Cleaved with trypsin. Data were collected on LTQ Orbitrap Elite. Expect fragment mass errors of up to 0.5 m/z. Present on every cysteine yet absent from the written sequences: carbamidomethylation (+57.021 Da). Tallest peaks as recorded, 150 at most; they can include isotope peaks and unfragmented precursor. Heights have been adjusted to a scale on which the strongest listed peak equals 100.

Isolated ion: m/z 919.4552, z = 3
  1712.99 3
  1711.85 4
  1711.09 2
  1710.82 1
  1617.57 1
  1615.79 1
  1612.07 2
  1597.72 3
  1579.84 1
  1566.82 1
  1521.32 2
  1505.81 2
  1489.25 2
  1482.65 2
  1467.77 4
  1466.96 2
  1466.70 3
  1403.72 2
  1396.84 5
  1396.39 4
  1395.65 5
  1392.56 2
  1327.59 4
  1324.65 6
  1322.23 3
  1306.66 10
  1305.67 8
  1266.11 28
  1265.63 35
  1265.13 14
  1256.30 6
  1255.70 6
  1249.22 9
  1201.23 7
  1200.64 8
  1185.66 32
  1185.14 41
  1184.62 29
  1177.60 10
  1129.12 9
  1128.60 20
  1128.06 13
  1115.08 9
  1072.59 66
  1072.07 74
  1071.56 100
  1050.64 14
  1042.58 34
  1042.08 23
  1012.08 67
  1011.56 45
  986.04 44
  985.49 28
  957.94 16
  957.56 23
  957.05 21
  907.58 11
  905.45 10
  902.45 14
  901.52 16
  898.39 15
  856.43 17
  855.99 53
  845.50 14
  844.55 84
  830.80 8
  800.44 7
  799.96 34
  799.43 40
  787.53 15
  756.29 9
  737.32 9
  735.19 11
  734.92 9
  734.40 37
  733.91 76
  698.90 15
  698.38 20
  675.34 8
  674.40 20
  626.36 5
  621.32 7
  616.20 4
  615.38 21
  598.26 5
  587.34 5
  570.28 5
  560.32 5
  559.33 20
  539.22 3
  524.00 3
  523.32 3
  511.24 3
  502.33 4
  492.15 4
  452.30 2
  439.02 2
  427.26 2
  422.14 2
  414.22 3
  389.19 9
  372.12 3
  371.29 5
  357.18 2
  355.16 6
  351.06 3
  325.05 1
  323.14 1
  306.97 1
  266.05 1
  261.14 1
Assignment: FPDSTANPYLAFAAMLMAGIDGIQNK
P(correct): 90%
Monoisotopic mass: 2755.3350 Da
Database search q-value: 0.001
Measured neutral mass: 2755.344 Da
Fragment annotation: 371.29 [y3-H2O], 389.19 [y3], 502.33 [y4], 524.00 [y10++], 559.33 [y5], 560.32 [y5 13C], 674.40 [y6], 675.34 [y6 13C], 698.38 [b13++], 733.91 [b14++], 787.53 [y7], 799.43 [b15++], 844.55 [y8], 845.50 [y8 13C], 855.99 [b16++], 898.39 [y9-NH3], 957.05 [b18++], 985.49 [b19++], 1042.08 [b20++], 1128.06 [b22++], 1177.60 [b11], 1184.62 [b23++], 1306.66 [b12-H2O], 1324.65 [b12], 1395.65 [b13], 1466.70 [b14], 1579.84 [y15], 1597.72 [b15], 1710.82 [b16]